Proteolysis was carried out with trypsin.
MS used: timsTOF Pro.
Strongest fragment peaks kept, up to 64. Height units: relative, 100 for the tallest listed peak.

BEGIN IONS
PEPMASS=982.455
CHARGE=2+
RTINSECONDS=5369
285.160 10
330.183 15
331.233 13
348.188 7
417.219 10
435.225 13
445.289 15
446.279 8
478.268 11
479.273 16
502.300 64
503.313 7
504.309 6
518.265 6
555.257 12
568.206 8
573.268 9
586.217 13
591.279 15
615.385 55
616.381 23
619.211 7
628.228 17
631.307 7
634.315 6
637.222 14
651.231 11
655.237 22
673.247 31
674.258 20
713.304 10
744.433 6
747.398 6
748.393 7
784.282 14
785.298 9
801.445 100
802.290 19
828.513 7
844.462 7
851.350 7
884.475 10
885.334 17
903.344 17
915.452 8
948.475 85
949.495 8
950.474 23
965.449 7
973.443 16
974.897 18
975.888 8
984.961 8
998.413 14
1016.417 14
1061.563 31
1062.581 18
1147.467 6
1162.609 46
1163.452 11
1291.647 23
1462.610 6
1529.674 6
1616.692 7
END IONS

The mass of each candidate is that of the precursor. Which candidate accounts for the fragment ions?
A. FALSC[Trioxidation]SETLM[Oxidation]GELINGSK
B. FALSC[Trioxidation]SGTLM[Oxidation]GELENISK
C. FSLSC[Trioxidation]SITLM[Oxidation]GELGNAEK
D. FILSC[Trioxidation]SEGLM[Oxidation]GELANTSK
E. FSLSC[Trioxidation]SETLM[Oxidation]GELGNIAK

It is E, FSLSC[Trioxidation]SETLM[Oxidation]GELGNIAK.

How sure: 0.90
Peak annotations: 331.233 = y3 | 502.300 = y5 | 615.385 = y6 | 744.433 = y7 | 801.445 = y8 | 948.475 = y9 | 1061.563 = y10 | 1162.609 = y11 | 1291.647 = y12 | 1529.674 = y14 | 1616.692 = y15 | 348.188 = b3 | 435.225 = b4 | 586.217 = b5 | 673.247 = b6 | 802.290 = b7 | 903.344 = b8 | 1016.417 = b9 | 1163.452 = b10 | 1462.610 = b13 | 884.475 = y9-CH4SO | 330.183 = b3-H2O | 417.219 = b4-H2O | 568.206 = b5-H2O | 655.237 = b6-H2O | 784.282 = b7-H2O | 885.334 = b8-H2O | 998.413 = b9-H2O | 973.443 = precursor-H2O 2+